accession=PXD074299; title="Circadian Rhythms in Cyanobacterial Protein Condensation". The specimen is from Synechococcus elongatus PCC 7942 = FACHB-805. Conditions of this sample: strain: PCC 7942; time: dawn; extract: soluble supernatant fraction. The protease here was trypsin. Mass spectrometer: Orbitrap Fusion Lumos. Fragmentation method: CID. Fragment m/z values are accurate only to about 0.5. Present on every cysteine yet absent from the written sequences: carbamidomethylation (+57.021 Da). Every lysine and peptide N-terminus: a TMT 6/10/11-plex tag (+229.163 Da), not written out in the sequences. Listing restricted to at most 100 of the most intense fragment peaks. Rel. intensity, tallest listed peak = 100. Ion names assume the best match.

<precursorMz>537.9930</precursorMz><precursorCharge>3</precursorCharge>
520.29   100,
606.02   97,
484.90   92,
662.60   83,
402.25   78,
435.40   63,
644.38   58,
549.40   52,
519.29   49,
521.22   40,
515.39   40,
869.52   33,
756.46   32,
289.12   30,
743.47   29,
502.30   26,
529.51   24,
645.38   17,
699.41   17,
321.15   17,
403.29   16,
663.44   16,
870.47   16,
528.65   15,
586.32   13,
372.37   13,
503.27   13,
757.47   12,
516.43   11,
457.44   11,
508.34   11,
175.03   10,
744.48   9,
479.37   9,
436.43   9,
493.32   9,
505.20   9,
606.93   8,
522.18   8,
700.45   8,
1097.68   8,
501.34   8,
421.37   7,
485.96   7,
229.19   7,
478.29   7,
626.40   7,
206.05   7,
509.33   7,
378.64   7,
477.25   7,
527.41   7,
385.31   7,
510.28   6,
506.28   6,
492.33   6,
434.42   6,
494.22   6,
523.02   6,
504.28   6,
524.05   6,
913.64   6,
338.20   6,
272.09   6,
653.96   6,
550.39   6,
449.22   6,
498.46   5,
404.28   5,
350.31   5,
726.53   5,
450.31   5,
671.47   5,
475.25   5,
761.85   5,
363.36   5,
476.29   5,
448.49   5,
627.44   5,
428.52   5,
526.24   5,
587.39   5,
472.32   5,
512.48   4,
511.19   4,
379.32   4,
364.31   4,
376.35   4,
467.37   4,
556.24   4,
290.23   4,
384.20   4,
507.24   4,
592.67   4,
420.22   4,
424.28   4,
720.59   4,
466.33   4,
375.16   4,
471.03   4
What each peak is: 175.03 -> y1 +R | 289.12 -> y2 +N | 402.25 -> y3 +I | 515.39 -> y4 +L | 644.38 -> y5 +E | 743.47 -> y6 +V | 372.37 -> y6 2+ | 913.64 -> y8 +GI | 457.44 -> y8 2+ | 586.32 -> b3 +QDI | 699.41 -> b4 +I | 756.46 -> b5 +G | 869.52 -> b6 +I | 435.40 -> b6 2+ | 484.90 -> b7 2+ +V | 1097.68 -> b8 +E | 549.40 -> b8 2+ | 606.02 -> b9 2+ +L | 662.60 -> b10 2+ +I | 384.20 -> y3-H2O | 626.40 -> y5-H2O | 403.29 -> y3 M+1 | 516.43 -> y4 M+1 | 587.39 -> b3 M+1 | 645.38 -> y5 M+1 | 700.45 -> b4 M+1 | 744.48 -> y6 M+1 | 757.47 -> b5 M+1 | 870.47 -> b6 M+1
ID: QDIIGIVELINR
Conf.: 0.99
Next best: n/a
Modifications: only the fixed ones; Formula: C69[13C]4H127N18[15N]O21; Precursor error: +0.8 ppm; Bond coverage: 9 of 11; Protein: GAF (Synpcc7942_1998, Q31LP1); Residues: 141-152; Protein's organism: Synechococcus elongatus; Neutral mass: 1610.957 Da; Order not shown by the fragments: Q1-I3